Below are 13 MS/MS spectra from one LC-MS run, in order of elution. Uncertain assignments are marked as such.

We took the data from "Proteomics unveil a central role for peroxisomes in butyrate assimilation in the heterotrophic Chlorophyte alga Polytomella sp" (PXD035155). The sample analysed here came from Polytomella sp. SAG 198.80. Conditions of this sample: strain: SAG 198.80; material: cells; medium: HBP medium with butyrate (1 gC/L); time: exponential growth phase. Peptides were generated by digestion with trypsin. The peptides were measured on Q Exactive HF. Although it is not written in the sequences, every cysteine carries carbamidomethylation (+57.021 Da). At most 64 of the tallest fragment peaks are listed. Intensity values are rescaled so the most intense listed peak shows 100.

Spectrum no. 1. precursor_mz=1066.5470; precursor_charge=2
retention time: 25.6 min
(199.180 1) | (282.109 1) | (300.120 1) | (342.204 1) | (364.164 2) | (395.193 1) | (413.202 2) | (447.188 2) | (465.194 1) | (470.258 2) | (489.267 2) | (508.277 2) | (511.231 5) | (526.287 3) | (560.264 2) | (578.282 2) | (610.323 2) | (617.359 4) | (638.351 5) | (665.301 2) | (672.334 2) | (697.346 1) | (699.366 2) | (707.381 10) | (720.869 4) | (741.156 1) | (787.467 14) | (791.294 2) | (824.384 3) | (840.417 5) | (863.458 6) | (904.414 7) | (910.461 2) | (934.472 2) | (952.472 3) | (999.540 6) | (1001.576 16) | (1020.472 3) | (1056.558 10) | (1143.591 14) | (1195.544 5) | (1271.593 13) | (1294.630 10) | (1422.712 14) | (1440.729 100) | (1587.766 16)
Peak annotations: 199.180 a2 | 342.204 b3 | 465.194 internal DTTF | 489.267 y4 | 526.287 b5-H2O | 617.359 y5 | 672.334 y13^2 | 720.869 y14^2 | 787.467 y7 | 934.472 b18-H2O^2 | 999.540 y9 | 1056.558 y10 | 1143.591 y11 | 1422.712 y14-H2O | 1440.729 y14
Suggested sequence: IIDTTFPAESGPDGLKENVK picked at isotope +1
How sure: 0.90
Matched intensity: 57% | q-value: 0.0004

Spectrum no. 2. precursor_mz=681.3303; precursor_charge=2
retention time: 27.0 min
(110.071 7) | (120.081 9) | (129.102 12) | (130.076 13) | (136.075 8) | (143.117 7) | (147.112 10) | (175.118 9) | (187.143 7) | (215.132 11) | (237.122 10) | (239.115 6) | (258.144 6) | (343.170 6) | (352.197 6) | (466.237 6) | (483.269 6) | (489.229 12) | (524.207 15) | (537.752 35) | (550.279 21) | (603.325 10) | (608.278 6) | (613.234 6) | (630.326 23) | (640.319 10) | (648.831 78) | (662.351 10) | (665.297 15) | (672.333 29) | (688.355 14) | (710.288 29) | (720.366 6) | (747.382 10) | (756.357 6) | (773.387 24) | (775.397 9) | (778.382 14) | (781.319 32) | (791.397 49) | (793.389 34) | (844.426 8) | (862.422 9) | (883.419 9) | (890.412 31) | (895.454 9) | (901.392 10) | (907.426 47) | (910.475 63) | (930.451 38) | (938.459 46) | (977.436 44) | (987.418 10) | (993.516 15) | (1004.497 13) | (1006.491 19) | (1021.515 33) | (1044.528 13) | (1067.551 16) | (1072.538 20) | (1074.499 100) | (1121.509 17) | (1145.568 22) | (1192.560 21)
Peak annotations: 120.081 immonium F | 129.102 y1-H2O | 147.112 y1 | 258.144 y2-H2O | 343.170 b3 | 603.325 b5 | 648.831 prec-CH4SO^2 | 672.333 b6-H2O | 773.387 b7-H2O | 791.397 b7 | 910.475 a8 | 938.459 b8
Suggested sequence: RADFLSTFM[Oxidation]EK picked at isotope +1
How sure: 0.99
Matched intensity: 27% | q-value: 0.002

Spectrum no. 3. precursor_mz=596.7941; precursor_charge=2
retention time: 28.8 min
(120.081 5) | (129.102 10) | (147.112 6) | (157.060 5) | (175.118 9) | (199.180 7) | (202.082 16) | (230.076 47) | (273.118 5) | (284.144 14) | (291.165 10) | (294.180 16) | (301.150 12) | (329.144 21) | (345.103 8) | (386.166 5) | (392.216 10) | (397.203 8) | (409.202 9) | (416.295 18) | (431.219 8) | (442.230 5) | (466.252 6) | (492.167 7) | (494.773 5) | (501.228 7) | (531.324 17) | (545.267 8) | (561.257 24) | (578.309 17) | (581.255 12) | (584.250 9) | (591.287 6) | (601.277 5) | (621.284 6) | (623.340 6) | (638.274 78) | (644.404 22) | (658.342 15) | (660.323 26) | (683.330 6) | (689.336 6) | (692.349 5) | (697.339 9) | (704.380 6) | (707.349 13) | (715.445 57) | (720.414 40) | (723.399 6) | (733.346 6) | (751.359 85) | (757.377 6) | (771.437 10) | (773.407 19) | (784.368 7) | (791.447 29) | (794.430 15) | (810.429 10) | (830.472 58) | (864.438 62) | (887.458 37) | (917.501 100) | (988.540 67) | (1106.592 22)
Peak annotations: 120.081 immonium F | 129.102 y1-H2O | 147.112 y1 | 202.082 a2 | 230.076 b2 | 294.180 y2 | 301.150 a3 | 329.144 b3 | 345.103 internal GGDD | 409.202 y3 | 442.230 b4 | 581.255 y5 | 638.274 y6 | 733.346 y7-H2O | 751.359 y7 | 864.438 y8
Suggested sequence: NN[Deamidated]VIIGGDDFK
How sure: 0.60
Close rivals: N[Deamidated]NVIIGGDDFK (0.40)
Same sequence; the site is what is uncertain.

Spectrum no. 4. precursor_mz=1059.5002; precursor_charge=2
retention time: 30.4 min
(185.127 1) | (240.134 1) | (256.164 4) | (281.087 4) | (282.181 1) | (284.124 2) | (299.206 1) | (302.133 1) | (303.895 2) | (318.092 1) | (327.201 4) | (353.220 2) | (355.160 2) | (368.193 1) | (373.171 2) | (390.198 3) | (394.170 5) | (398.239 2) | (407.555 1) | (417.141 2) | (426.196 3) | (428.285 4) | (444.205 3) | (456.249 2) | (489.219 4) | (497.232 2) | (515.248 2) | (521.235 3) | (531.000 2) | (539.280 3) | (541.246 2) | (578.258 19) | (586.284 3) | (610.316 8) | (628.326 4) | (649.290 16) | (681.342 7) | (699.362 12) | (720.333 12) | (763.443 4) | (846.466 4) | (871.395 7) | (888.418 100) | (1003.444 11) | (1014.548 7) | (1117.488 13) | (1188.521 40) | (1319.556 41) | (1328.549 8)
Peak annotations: 185.127 b2 | 240.134 internal PAA | 256.164 b3 | 284.124 internal DPA | 299.206 a4 | 302.133 internal ATE | 327.201 b4 | 355.160 internal DPAA | 368.193 internal PAAAG | 373.171 y3-NH3 | 390.198 y3 | 398.239 b5 | 521.235 y4 | 578.258 y5 | 610.316 b7-H2O | 628.326 b7 | 649.290 y6 | 699.362 b8 | 720.333 y7 | 871.395 y9-NH3 | 888.418 y9 | 1003.444 y10 | 1117.488 y11 | 1188.521 y12 | 1319.556 y13
Suggested sequence: ALAAATEAVMANDPAAAGMNEK picked at isotope +1
How sure: 0.99
Matched intensity: 80% | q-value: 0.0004

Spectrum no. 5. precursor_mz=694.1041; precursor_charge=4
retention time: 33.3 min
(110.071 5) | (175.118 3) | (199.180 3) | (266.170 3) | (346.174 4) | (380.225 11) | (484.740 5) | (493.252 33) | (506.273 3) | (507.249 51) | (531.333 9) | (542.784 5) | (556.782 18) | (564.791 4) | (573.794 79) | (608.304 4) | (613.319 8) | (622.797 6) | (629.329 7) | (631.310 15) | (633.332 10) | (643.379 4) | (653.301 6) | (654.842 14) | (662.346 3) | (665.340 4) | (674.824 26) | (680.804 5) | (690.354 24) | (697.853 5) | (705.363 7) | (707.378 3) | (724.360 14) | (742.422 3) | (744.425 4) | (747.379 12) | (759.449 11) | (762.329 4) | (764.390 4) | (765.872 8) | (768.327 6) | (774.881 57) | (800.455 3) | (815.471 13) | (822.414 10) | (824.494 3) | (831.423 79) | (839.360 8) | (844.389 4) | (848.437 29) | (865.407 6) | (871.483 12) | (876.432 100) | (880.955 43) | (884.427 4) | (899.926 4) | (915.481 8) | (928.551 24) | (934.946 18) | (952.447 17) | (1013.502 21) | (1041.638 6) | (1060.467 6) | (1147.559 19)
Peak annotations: 110.071 immonium H | 175.118 y1 | 266.170 y4^2 | 380.225 y6^2 | 507.249 b8^2 | 531.333 y4 | 556.782 b9^2 | 564.791 y10-H2O^2 | 573.794 y10^2 | 613.319 b10^2 | 622.797 y11-NH3^2 | 629.329 y5-NH3 | 631.310 y11^2 | 633.332 b5 | 654.842 b11-H2O^2 | 674.824 y12^2 | 690.354 b6 | 724.360 y13^2 | 742.422 y6-NH3 | 759.449 y6 | 765.872 y14-H2O^2 | 774.881 y14^2 | 822.414 y15-H2O^2 | 831.423 y15^2 | 848.437 a7 | 876.432 b7 | 880.955 y16^2
Suggested sequence: RYEALGWHVLTVSN[Deamidated]GNTDIDSIRR
How sure: 0.98
Matched intensity: 68% | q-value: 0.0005

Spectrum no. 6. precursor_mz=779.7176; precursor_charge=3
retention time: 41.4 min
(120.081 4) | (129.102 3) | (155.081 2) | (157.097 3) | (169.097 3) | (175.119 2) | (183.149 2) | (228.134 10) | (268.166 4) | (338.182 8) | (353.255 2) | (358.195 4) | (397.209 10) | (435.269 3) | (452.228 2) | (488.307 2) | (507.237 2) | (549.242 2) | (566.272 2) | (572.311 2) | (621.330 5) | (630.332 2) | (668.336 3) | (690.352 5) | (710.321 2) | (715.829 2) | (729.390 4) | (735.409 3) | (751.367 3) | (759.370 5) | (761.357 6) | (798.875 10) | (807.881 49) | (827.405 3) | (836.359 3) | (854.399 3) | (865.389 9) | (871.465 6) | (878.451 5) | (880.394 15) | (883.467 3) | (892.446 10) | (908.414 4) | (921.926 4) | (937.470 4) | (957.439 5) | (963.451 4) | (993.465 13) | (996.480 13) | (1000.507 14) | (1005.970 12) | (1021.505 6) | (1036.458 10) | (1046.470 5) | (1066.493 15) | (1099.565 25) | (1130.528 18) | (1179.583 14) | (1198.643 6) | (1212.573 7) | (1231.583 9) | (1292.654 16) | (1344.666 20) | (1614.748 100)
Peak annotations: 120.081 immonium F | 129.102 a2 | 157.097 b2 | 169.097 internal PA | 228.134 b3 | 268.166 internal AVP | 397.209 internal PALD | 715.829 y11^2 | 735.409 y6 | 759.370 y12^2 | 798.875 y13-H2O^2 | 807.881 y13^2 | 865.389 y14^2 | 921.926 y15^2 | 957.439 y16^2 | 1005.970 y17^2 | 1212.573 y9-NH3 | 1614.748 y13
Suggested sequence: GVAVPALDPSSNW[Dioxidation]EFRPTSFK
How sure: 0.85
Close rivals: none of these (0.15)
Matched intensity: 44% | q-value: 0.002

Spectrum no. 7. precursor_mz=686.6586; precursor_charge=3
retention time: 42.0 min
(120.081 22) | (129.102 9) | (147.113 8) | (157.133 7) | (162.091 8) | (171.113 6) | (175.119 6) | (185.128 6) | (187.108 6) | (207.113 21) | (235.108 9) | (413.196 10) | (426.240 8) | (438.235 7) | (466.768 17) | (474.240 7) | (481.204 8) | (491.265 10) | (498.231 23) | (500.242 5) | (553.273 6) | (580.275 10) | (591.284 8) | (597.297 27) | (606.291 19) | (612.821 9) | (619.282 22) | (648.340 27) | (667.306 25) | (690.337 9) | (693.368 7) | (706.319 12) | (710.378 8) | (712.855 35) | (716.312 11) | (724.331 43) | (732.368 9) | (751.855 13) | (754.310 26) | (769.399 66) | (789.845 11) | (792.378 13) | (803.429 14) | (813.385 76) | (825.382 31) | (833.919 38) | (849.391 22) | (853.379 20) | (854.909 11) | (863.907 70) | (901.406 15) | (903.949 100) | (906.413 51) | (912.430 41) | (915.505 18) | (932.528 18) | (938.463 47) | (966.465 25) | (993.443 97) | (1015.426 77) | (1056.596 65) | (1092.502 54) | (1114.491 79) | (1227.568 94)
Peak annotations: -
Suggested sequence: no peptide assigned

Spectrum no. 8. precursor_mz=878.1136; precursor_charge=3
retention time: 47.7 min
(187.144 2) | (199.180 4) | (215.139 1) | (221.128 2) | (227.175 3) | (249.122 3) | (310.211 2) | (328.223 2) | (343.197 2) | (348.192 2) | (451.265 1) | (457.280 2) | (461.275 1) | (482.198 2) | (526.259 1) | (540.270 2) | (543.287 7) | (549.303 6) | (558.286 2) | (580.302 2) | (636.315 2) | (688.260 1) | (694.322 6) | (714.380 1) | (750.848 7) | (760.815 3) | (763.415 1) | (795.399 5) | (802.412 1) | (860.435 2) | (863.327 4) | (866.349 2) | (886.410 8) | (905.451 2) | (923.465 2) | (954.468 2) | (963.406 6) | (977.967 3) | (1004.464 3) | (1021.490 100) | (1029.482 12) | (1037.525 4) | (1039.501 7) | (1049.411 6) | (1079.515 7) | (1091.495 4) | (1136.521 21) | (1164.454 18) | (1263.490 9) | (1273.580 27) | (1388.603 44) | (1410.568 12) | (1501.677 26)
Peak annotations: 187.144 internal IT-CO | 199.180 a2 | 215.139 internal IT | 221.128 internal TF-CO | 227.175 b2 | 249.122 internal TF | 310.211 b3-H2O | 328.223 b3 | 348.192 internal TFV | 451.265 y3 | 457.280 b4-H2O | 461.275 internal ITFV | 580.302 y4 | 795.399 y6 | 886.410 y15^2 | 977.967 y17-NH3^2 | 1004.464 y8-NH3 | 1021.490 y8 | 1079.515 y19^2 | 1136.521 y9 | 1273.580 y10 | 1388.603 y11 | 1501.677 y12
Suggested sequence: IITFVSSIGNVIN[Deamidated]HDPETNEYLR
How sure: 0.65
Close rivals: IITFVSSIGN[Deamidated]VINHDPETNEYLR (0.30)
Same sequence; the site is what is uncertain.

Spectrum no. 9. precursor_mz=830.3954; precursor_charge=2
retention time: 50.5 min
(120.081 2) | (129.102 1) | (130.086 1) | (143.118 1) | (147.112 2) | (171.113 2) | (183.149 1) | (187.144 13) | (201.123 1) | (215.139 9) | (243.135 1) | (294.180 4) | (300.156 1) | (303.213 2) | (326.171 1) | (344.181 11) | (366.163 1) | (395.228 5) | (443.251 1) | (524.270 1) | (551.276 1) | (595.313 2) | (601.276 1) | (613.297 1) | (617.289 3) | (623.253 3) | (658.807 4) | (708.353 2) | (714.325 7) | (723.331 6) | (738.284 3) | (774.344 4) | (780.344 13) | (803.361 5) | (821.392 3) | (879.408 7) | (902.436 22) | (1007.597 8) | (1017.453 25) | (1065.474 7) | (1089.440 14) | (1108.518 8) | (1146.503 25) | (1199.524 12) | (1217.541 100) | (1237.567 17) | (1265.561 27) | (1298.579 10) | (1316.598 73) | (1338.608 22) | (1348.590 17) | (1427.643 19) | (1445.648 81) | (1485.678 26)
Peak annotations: 120.081 immonium F | 129.102 y1-H2O | 130.086 y1-NH3 | 143.118 internal VA-CO | 147.112 y1 | 171.113 internal VA | 187.144 a2 | 215.139 b2 | 243.135 internal LE | 294.180 y2 | 300.156 internal EVA | 326.171 b3-H2O | 344.181 b3 | 395.228 y3 | 443.251 b4 | 524.270 y4 | 595.313 y5 | 658.807 y11^2 | 714.325 y12-H2O^2 | 723.331 y12^2 | 780.344 b7 | 821.392 prec-H2O^2 | 879.408 b8 | 1017.453 y8 | 1065.474 b9 | 1146.503 y9 | 1199.524 y10-H2O | 1217.541 y10 | 1237.567 a11 | 1265.561 b11 | 1298.579 y11-H2O | 1316.598 y11 | 1348.590 b12-H2O | 1427.643 y12-H2O | 1445.648 y12
Suggested sequence: TLEVAEDVWAETFK plus a sodium ion in place of a proton (+21.982 Da), site not determined
How sure: 0.90

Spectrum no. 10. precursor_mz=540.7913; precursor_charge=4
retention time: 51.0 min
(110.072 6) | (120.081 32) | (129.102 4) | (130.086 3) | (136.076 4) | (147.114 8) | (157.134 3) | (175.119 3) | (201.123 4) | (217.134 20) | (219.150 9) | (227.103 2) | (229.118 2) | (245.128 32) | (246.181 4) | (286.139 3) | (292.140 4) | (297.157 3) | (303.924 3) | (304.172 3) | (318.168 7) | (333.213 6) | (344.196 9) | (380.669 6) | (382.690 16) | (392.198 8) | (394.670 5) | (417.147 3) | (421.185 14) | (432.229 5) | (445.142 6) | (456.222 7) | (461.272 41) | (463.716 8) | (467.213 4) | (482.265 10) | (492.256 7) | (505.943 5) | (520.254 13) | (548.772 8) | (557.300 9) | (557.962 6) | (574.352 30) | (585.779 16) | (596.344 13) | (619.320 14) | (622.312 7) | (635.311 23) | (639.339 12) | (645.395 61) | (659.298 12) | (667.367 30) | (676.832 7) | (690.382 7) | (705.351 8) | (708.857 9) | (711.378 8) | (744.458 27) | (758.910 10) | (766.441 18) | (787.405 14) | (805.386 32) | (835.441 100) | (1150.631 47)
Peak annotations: 110.072 immonium H | 120.081 immonium F | 129.102 y1-H2O | 130.086 y1-NH3 | 147.114 y1 | 201.123 internal EV-CO | 217.134 a2 | 229.118 internal EV | 245.128 b2 | 246.181 y2 | 292.140 internal PGH | 333.213 y3 | 344.196 internal PFV | 382.690 b7-H2O^2 | 392.198 b3 | 421.185 internal PGHE | 456.222 b8^2 | 461.272 y5 | 505.943 y15^3 | 520.254 internal PGHEV | 557.300 y17^3 | 574.352 y6 | 619.320 internal PGHEVV | 639.339 y19^3 | 645.395 y7 | 708.857 b13^2 | 744.458 y8 | 835.441 y17^2 | 1150.631 y12
Suggested sequence: FPFVPGHEVVGEVVAIGASVK with a sodium ion in place of a proton (+21.982 Da) (unlocalised)
How sure: 0.90

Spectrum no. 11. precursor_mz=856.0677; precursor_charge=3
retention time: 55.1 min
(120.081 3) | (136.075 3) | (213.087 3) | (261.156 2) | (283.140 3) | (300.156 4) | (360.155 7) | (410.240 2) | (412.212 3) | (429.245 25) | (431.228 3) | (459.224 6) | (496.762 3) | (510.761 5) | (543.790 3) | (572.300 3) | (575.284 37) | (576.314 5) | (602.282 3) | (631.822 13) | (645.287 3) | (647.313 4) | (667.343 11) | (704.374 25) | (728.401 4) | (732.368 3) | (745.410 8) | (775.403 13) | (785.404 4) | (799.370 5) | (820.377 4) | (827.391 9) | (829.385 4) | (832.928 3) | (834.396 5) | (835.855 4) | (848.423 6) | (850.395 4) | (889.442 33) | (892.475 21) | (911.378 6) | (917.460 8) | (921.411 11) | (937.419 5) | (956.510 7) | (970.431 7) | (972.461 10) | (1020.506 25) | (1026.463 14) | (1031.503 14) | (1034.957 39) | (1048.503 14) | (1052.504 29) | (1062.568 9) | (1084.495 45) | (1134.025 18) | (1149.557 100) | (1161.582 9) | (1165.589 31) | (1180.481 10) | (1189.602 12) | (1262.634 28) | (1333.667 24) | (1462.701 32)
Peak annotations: -
Suggested sequence: unknown

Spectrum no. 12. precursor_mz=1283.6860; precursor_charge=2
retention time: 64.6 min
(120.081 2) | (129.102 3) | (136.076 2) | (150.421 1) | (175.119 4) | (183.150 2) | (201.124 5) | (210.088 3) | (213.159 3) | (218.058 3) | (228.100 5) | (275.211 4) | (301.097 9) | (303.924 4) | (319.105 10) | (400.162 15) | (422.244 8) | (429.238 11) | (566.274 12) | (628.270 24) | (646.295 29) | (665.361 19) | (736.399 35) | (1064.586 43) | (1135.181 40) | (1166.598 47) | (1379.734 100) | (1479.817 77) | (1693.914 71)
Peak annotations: 120.081 immonium F | 129.102 y1-H2O | 201.124 internal TV | 213.159 internal VL | 218.058 b2 | 275.211 y2 | 301.097 b3-H2O | 319.105 b3 | 400.162 b4-H2O | 429.238 internal TVLD | 628.270 b6-H2O | 646.295 b6 | 665.361 y5 | 736.399 y6 | 1064.586 y9 | 1379.734 y12 | 1693.914 y15
Suggested sequence: GCTVLDIINTVTITSIQAQFDKK picked at isotope +1
How sure: 0.90
Matched intensity: 65% | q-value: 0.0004

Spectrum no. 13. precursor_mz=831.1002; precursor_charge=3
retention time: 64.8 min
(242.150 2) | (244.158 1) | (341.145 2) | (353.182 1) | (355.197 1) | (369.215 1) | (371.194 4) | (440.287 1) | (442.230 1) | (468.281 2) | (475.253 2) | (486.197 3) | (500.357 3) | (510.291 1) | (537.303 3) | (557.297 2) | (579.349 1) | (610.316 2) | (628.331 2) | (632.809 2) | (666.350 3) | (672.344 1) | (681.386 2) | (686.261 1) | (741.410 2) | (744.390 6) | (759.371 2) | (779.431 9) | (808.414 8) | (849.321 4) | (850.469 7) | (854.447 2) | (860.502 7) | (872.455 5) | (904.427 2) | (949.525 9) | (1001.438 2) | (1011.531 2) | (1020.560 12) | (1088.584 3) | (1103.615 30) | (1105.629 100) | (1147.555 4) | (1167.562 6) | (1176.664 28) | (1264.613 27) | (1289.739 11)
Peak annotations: 579.349 y5 | 632.809 y12^2 | 741.410 b8 | 779.431 y7 | 854.447 b9-H2O | 872.455 b9 | 1167.562 y11 | 1264.613 y12
Suggested sequence: ISLADVAAMLQLPSADDAEYVVAK picked at isotope +1
How sure: 0.90
Matched intensity: 16% | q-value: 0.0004